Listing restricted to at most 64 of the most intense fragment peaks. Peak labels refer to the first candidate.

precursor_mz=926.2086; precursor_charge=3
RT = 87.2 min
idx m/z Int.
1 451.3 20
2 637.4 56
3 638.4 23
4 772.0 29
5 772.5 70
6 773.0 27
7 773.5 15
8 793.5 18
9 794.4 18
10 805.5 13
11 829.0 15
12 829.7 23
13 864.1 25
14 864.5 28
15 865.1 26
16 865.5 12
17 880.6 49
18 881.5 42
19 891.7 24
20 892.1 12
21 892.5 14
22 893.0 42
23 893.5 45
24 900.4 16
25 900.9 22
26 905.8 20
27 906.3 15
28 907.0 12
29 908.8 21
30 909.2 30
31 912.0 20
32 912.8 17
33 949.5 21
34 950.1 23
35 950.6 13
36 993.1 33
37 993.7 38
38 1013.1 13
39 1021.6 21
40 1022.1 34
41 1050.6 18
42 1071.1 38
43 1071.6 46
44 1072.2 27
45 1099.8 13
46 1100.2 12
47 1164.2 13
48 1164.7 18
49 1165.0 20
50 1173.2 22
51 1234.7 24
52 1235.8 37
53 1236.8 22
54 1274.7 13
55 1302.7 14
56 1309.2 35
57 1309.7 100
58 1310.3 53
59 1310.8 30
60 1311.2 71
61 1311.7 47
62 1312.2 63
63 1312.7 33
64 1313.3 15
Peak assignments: 451.3 = y1 | 637.4 = y3 | 793.5 = y5 | 880.6 = y6 | 993.7 = y7 | 1050.6 = y8 | 1234.7 = y10 | 772.0 = b12²⁺ | 864.5 = b14²⁺ | 893.0 = b15²⁺ | 949.5 = b16²⁺ | 638.4 = y3 M+1
Candidate sequences:
#1 (+304.21)-EIATLRPTAVADLAGISGVGEK(+304.21), good
PTMs: a TMTpro tag on the N-terminus and a TMTpro tag on K22
Cleavages seen: 7 of 21
Protein's organism: Streptomyces formicae
Observed mass: 2775.604 Da

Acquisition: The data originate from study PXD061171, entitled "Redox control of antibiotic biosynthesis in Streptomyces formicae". In terms of species, the sample is from Streptomyces formicae. Protease for the digest: trypsin. Which instrument and fragmentation? Orbitrap Eclipse and CID. Fragment masses are of low resolution, good to about 0.5 m/z.